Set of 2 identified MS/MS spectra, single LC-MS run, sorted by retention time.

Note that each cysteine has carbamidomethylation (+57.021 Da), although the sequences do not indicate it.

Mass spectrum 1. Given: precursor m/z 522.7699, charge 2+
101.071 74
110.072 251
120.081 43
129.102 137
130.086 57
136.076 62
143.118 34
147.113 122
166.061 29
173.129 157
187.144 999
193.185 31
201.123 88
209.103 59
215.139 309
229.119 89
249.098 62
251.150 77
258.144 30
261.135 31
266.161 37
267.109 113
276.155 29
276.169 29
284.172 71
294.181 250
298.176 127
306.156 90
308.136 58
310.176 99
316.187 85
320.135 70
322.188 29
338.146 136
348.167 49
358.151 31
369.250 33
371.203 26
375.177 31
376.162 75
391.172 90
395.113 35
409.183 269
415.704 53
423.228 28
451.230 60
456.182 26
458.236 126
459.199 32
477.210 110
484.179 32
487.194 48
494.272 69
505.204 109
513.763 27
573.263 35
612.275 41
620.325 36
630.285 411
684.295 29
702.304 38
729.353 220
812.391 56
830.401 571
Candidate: TLTVGDSSHK 99%
Identified fragments:
110.07 H immonium
129.10 y1-H2O
130.09 y1-NH3
147.11 y1
173.13 internal-TV-CO
187.14 a2
201.12 internal-TV
215.14 b2
258.14 internal-TVG
266.16 y2-H2O
284.17 y2
298.18 b3-H2O
316.19 b3
371.20 y3
415.70 y8²⁺
458.24 y4
513.76 precursor-H2O²⁺
573.26 y5
612.28 y6-H2O
630.29 y6
729.35 y7
812.39 y8-H2O
830.40 y8

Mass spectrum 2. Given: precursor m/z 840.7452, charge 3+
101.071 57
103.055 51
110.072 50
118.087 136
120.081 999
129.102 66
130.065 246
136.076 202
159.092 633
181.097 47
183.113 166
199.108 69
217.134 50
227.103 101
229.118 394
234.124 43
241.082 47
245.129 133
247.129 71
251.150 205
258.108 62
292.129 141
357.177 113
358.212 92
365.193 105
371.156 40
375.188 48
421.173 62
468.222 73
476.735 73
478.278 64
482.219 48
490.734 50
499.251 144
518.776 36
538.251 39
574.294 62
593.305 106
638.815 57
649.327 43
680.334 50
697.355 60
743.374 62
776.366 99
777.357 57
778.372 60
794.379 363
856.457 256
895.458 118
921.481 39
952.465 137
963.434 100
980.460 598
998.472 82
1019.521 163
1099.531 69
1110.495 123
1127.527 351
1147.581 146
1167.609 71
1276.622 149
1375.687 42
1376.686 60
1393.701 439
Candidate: LHNLN[Deamidated]SNWFPEGSKPFIYQEV 98%
Identified fragments:
101.07 Q immonium
110.07 H immonium
118.09 y1
120.08 F immonium
136.08 Y immonium
159.09 W immonium
199.11 internal-PE-CO
217.13 internal-FP-CO
227.10 internal-PE
229.12 y2-H2O
245.13 internal-FP
247.13 y2
251.15 b2
258.11 internal-QE
292.13 internal-YQ
357.18 y3-H2O
358.21 internal-PFI
365.19 b3
371.16 internal-PEGS
375.19 y3
421.17 internal-YQE
478.28 b4
482.22 b8-NH3²⁺
490.73 b8²⁺
499.25 internal-PEGSK
538.25 y4
593.31 b5
680.33 b6
697.36 y12²⁺
776.37 b7-H2O
777.36 b7-NH3
794.38 b7
895.46 y7
952.47 a8
963.43 b8-NH3
980.46 b8
1099.53 a9
1110.50 b9-NH3
1127.53 b9
1167.61 y10
1375.69 y12-H2O
1376.69 y12-NH3
1393.70 y12

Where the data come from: The sample was obtained from Homo sapiens. Sample details: material: saliva; clinical group: healthy; fraction: 3. Fragmentation by HCD.